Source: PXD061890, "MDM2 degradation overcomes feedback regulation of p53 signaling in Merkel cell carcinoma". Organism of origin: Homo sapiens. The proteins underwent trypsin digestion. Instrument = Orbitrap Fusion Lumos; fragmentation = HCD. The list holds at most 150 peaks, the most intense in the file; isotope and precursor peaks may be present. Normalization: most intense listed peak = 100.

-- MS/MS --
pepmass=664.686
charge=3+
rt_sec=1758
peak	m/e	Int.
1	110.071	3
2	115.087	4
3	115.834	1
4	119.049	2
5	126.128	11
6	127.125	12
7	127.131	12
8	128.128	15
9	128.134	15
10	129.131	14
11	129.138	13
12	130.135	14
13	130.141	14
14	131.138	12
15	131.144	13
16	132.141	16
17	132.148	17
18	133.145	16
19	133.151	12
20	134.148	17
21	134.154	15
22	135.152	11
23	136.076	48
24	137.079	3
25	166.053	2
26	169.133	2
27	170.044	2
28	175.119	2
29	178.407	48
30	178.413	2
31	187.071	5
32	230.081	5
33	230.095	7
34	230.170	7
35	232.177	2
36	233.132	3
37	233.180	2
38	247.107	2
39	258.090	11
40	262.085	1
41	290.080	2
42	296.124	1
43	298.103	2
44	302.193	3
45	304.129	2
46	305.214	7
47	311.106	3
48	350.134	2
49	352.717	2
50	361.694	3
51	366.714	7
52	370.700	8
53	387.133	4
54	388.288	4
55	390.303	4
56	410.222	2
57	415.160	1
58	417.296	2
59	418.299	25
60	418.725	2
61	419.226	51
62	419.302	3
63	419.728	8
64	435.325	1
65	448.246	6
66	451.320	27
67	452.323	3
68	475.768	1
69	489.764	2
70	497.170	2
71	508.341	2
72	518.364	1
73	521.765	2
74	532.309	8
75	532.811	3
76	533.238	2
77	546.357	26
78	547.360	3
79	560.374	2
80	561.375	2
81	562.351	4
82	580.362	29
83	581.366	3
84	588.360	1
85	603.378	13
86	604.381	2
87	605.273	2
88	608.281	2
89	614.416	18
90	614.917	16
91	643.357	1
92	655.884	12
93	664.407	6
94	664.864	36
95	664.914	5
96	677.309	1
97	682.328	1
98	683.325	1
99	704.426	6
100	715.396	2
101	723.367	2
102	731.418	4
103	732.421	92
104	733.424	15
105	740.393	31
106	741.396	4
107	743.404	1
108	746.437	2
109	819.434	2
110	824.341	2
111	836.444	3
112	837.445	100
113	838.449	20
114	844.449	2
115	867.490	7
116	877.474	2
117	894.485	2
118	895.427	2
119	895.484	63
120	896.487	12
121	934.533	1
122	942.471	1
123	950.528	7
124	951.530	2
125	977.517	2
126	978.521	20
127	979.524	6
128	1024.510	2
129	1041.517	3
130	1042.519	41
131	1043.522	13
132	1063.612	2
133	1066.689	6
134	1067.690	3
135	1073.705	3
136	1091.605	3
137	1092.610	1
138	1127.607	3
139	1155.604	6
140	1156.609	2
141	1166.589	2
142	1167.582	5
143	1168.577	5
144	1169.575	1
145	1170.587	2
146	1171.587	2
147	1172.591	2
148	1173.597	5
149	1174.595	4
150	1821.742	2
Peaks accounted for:
- reporter, 126.128
- reporter, 127.125
- reporter, 127.131
- reporter, 128.128
- reporter, 128.134
- reporter, 129.131
- reporter, 129.138
- reporter, 130.135
- reporter, 130.141
- reporter, 131.138
- reporter, 131.144
- reporter, 132.141
- reporter, 132.148
- reporter, 133.145
- reporter, 133.151
- reporter, 134.148
- reporter, 134.154
- reporter, 135.152
- Imm-Y, 136.076
- Imm-Y isotope, 137.079
- int(GE), 187.071
- int(PC(+57.02)-28), 230.095
- int(PC(+57.02)), 258.090
- int(C(+57.02)E-28), 262.085
- int(C(+57.02)E), 290.080
- intact tag, 305.214
- int(YM(+15.99)), 311.106
- int(GEY), 350.134
- y_3-18^2, 361.694
- y_3^2, 370.700
- int(PC(+57.02)E), 387.133
- a_1, 390.303
- y_4-18^2, 410.222
- b_1, 418.299
- y_4^2, 419.226
- b_1 isotope, 419.302
- y_4^2 isotope, 419.728
- y_1, 451.320
- y_1 isotope, 452.323
- y_5^2, 475.768
- int(GEYM(+15.99)), 497.170
- a_2, 518.364
- b_2, 546.357
- b_2 isotope, 547.360
- y_2-18, 562.351
- y_2, 580.362
- y_2 isotope, 581.366
- b_3, 603.378
- b_3 isotope, 604.381
- p-64^3, 643.357
- a_4, 704.426
- b_4-17, 715.396
- y_3-17, 723.367
- b_4, 732.421
- b_4 isotope, 733.424
- y_3, 740.393
- y_3 isotope, 741.396
- y_4-18, 819.434
- y_4, 837.445
- y_4 isotope, 838.449
- a_5, 867.490
- b_5-18, 877.474
- b_5, 895.484
- b_5 isotope, 896.487
- y_5, 950.528
- y_5 isotope, 951.530
- b_6-64, 978.521
- b_6-64 isotope, 979.524
- b_6-18, 1024.510
- b_6, 1042.519
- b_6 isotope, 1043.522
- b_7-64, 1091.605
- b_7-64 isotope, 1092.610
- a_7, 1127.607
- b_7, 1155.604
- b_7 isotope, 1156.609
Proposed peptides: {"(+304.21)-IQGEYM(+15.99)IPC(+57.02)EK(+304.21)": "99%"}
PTMs: a TMTpro tag on the N-terminus, oxidation on M6, carbamidomethylation on C9 and a TMTpro tag on K11 | Matched intensity: 76% | Backbone bonds with an ion: 10 of 10 | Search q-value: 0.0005 | Protein: Cathepsin D (CTSD, P07339) | Location: 321-331 | Observed mass: 1991.036 Da